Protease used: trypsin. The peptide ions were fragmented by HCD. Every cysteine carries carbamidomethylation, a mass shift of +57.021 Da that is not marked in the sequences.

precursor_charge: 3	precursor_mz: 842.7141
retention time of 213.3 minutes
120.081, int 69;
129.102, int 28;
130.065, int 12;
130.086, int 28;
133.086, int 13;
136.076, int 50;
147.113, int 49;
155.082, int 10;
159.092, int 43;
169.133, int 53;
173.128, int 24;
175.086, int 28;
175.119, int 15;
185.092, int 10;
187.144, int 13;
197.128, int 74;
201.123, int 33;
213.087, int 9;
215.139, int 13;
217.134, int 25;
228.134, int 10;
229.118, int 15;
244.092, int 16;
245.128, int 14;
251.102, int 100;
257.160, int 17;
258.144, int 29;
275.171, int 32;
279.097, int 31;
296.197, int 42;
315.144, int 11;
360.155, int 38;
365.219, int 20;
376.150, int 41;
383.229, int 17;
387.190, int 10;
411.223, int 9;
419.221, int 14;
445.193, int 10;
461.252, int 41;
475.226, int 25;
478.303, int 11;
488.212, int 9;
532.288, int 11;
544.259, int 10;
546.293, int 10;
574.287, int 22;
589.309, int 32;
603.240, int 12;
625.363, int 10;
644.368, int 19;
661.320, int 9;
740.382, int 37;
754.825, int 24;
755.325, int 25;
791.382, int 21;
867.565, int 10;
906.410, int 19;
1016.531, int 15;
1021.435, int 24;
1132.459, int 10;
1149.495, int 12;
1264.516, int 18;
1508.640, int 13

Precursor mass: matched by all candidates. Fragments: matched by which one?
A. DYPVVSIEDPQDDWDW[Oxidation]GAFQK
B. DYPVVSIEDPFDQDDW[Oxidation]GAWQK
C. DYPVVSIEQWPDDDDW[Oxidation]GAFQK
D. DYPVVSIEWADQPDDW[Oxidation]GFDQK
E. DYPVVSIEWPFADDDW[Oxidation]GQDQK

The answer is B. Matched b and y ion counts: 9 for A, 16 for B, 7 for C, 7 for D and 7 for E.

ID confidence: 90%
Annotated peaks: a2 (251.102), internal PV (197.128), F immonium (120.081), internal PV-CO (169.133), Y immonium (136.076), y1 (147.113), W immonium (159.092), internal PVV (296.197), b3 (376.150), y3 (461.252), internal DPF (360.155), internal SI (201.123), y5 (589.309), y2 (275.171), b2 (279.097), y2-NH3 (258.144), y1-H2O (129.102), y1-NH3 (130.086), internal PF-CO (217.134), y12^2+i (755.325), y8 (1021.435), internal SI-CO (173.128), y12^2 (754.825), b5 (574.287), y6 (791.382), y7 (906.410), y10 (1264.516), internal PVVS (383.229), y2-H2O (257.160), internal DQ (244.092), internal PF (245.128), y12 (1508.640), y9 (1149.495), internal PFDQD (603.240), y4 (532.288), internal WQ (315.144), internal DP-CO (185.092), y7-NH3^2 (445.193), y9-NH3 (1132.459), a5 (546.293), b6 (661.320), internal PFDQ (488.212), internal DP (213.087)